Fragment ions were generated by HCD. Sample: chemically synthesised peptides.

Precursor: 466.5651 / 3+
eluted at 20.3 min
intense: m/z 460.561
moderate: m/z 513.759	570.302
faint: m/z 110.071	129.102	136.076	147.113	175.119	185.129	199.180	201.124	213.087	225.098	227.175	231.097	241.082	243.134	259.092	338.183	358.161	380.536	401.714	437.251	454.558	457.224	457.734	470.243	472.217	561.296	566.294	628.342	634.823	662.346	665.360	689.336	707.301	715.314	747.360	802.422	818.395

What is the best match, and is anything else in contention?
  EELSHHVEVYR [confident, 99%]

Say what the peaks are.
  110.071 immonium H
  136.076 immonium Y
  175.119 y1
  201.124 int LS
  225.098 int SH
  231.097 a2
  241.082 b2-H2O
  243.134 int EL
  259.092 b2
  338.183 y2
  358.161 b6-H2O++
  380.536 y9+++
  401.714 y6++
  437.251 y3
  460.561 p-H2O+++
  470.243 y7++
  472.217 b8-H2O++
  513.759 y8++
  561.296 y9-H2O++
  566.294 y4
  570.302 y9++
  634.823 y10++
  665.360 y5
  715.314 b6-H2O
  802.422 y6